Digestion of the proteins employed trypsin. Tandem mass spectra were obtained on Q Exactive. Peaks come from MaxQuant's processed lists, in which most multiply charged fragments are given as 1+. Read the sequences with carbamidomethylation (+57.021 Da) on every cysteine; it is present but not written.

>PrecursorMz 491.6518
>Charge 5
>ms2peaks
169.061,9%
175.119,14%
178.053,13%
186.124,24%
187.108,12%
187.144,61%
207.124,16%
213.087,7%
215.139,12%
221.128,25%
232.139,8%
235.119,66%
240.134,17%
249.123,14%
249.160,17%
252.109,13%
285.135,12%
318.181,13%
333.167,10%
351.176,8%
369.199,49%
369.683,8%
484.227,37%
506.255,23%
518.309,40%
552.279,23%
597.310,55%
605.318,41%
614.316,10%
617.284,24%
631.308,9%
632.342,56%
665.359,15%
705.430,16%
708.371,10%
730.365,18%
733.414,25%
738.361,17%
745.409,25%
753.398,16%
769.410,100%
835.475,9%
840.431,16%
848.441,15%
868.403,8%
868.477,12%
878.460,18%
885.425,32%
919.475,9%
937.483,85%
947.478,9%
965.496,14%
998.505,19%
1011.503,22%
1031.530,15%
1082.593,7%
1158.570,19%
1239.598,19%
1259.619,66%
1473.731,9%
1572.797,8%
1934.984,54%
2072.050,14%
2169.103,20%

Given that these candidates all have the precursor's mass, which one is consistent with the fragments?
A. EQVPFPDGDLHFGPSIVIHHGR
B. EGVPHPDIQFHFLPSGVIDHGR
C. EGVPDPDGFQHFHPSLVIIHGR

B - EGVPHPDIQFHFLPSGVIDHGR. Matched b and y ions by option: 4 for A, 12 for B and 5 for C.

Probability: 0.99
Fragment ions: y9 = 937.483, y5 = 597.310, y17 = 1934.984, y3 = 369.199, y4 = 484.227, y19 = 2169.103, b11-H2O = 1239.598, internal PDIQFH = 738.361, y7 = 753.398, y8 = 840.431, y1 = 175.119, y18 = 2072.050, p++++ = 614.316, y16++ = 919.475, b2-H2O = 169.061, y2 = 232.139